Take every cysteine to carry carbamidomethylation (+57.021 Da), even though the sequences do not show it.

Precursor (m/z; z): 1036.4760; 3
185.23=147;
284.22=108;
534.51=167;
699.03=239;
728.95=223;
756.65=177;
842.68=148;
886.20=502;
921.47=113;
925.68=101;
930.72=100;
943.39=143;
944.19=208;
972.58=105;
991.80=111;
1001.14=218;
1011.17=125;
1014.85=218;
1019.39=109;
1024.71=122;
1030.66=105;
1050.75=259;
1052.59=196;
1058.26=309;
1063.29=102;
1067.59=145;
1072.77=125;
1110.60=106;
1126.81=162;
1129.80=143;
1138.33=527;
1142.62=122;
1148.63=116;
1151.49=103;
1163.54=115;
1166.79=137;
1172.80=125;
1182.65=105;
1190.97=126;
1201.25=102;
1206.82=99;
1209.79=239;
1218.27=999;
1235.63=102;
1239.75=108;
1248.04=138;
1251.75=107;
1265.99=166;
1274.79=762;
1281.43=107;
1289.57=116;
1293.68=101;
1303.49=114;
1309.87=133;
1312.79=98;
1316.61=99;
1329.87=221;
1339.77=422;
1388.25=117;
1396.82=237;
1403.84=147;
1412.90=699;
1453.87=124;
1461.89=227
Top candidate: ALVFELCCNDDSGDDTEVPYVRYTIR
Assignment confidence: very high
Molecular formula: C133H203N35O47S2
Mass error: +1.6 ppm
Matched intensity: 48%
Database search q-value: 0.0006
From protein: E1 ubiquitin-activating enzyme (UBA1, A0A6J0U4P9)
Taxon: Pogona vitticeps
Observed mass: 3106.406 Da
Stretches of unproven order: A1-L2, F4-E5, G13-D14, T16-E17, P19-R26
Ion assignments: y20++ 1218.27, y21++ 1274.79, y23++ 1412.90, y19++ 1138.33, y15++ 886.20, y18++ 1058.26, y11++ 699.03, y11 1396.82, y17++ 1001.14, y12++ 756.65, y8++ 534.51, y14++ 842.68, b2 185.23, y8 1067.59, y16++ 943.39, y9 1166.79, y9-H2O 1148.63, b3 284.22, prec-H2O+++ 1030.66

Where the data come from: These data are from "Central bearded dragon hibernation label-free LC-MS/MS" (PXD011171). The sample comes from Pogona vitticeps. The digest was prepared with trypsin. Recorded on Orbitrap Fusion Lumos. Low-resolution MS/MS; allow 0.5 m/z on fragment masses.